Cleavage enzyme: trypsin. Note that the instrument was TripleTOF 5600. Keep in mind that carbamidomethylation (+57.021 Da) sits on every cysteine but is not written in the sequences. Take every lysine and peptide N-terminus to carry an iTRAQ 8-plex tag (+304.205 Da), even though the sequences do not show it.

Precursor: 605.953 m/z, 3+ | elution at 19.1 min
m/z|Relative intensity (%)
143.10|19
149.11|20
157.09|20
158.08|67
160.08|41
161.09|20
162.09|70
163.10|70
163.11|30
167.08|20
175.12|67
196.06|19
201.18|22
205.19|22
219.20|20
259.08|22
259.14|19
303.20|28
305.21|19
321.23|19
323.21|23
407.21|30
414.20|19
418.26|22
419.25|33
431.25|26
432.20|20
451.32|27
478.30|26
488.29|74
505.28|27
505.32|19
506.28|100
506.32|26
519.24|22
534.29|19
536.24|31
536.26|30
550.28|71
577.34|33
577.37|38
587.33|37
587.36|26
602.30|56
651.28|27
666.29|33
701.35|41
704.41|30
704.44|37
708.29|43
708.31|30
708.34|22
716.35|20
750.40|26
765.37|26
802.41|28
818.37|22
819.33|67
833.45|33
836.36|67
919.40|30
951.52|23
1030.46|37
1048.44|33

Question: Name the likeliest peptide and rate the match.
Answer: GGSVVEM[Oxidation]QGDEMTR
ID confidence: very strong, 99%

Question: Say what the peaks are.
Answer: 506.28 (b3); 819.33 (y7-NH3); 175.12 (y1); 836.36 (y7); 708.29 (y6); 704.44 (b5); 419.25 (b2); 1048.44 (y9-CH4SO); 919.40 (y8-CH4SO); 407.21 (y3); 651.28 (y5); 478.30 (a3); 587.36 (b4-H2O); 305.21 (tag ion); 259.14 (y2-NH3)

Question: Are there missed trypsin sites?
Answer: No missed sites.

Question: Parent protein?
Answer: Isocitrate dehydrogenase [NADP] (IDH1, A0ABI7YFB6), residues 7 to 20.